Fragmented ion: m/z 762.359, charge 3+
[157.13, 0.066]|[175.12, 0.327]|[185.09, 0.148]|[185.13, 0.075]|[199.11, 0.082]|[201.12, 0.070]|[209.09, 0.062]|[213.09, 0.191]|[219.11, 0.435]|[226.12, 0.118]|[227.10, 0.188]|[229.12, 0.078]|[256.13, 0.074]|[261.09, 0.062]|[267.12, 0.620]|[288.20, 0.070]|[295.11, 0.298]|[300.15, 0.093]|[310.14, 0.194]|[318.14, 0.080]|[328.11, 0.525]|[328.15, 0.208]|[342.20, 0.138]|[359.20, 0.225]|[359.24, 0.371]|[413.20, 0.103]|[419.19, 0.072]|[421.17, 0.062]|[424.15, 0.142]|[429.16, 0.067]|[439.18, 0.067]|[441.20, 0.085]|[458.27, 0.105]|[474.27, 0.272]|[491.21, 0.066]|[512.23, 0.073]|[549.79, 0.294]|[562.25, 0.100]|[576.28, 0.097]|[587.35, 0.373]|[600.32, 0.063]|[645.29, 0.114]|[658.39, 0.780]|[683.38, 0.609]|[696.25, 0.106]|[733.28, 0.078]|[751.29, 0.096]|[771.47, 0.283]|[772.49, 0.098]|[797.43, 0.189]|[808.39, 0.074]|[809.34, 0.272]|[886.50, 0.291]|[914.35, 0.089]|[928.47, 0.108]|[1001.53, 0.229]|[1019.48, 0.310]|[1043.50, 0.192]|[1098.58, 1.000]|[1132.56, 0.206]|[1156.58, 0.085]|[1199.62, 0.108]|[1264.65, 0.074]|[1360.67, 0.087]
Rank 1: YMEPETYATTPDDIALDAIR [99%]
Modified residues: none
Calculated mass: 2284.0569 Da
Share of listed intensity explained: 65%
Bonds covered: 13 of 19
Source protein: Methyltransferase (SPO2750, Q5LPU9)
Protein positions: 411-430
Protein's organism: Ruegeria pomeroyi
Precursor neutral mass: 2284.055 Da
Explained peaks:
[157.13, 0.066] = int(IA-CO)|[175.12, 0.327] = y1|[185.09, 0.148] = int(PD-CO)|[185.13, 0.075] = int(IA)|[199.11, 0.082] = int(TP)|[201.12, 0.070] = int(DI-CO)|[209.09, 0.062] = int(EP-H2O)|[213.09, 0.191] = int(PD)|[219.11, 0.435] = ?|[226.12, 0.118] = ?|[227.10, 0.188] = int(EP)|[229.12, 0.078] = int(DI)|[256.13, 0.074] = ?|[261.09, 0.062] = int(ME)|[267.12, 0.620] = a2|[288.20, 0.070] = y2|[295.11, 0.298] = b2|[300.15, 0.093] = int(TTP)|[310.14, 0.194] = int(PET-H2O)|[318.14, 0.080] = ?|[328.11, 0.525] = int(PDD)|[328.15, 0.208] = int(PET)|[342.20, 0.138] = ?|[359.20, 0.225] = ?|[359.24, 0.371] = y3|[413.20, 0.103] = ?|[419.19, 0.072] = ?|[421.17, 0.062] = ?|[424.15, 0.142] = b3|[429.16, 0.067] = int(TPDD)|[439.18, 0.067] = ?|[441.20, 0.085] = int(PDDI)|[458.27, 0.105] = ?|[474.27, 0.272] = y4|[491.21, 0.066] = int(PETY)|[512.23, 0.073] = int(PDDIA)|[549.79, 0.294] = y10++|[562.25, 0.100] = int(PETYA)|[576.28, 0.097] = ?|[587.35, 0.373] = y5|[600.32, 0.063] = y11++|[645.29, 0.114] = ?|[658.39, 0.780] = y6|[683.38, 0.609] = ?|[696.25, 0.106] = ?|[733.28, 0.078] = b6-H2O|[751.29, 0.096] = ?|[771.47, 0.283] = y7|[772.49, 0.098] = ?|[797.43, 0.189] = ?|[808.39, 0.074] = ?|[809.34, 0.272] = ?|[886.50, 0.291] = y8|[914.35, 0.089] = ?|[928.47, 0.108] = ?|[1001.53, 0.229] = y9|[1019.48, 0.310] = ?|[1043.50, 0.192] = ?|[1098.58, 1.000] = y10|[1132.56, 0.206] = ?|[1156.58, 0.085] = ?|[1199.62, 0.108] = y11|[1264.65, 0.074] = ?|[1360.67, 0.087] = ?

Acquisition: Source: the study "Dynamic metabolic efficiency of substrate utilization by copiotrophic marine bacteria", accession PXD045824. The study covers Alteromonas macleodii and Ruegeria pomeroyi DSS-3. The sample: strain: DSS-3; material: cells; medium: acetate. Protease: trypsin. Instrument used: Orbitrap Fusion.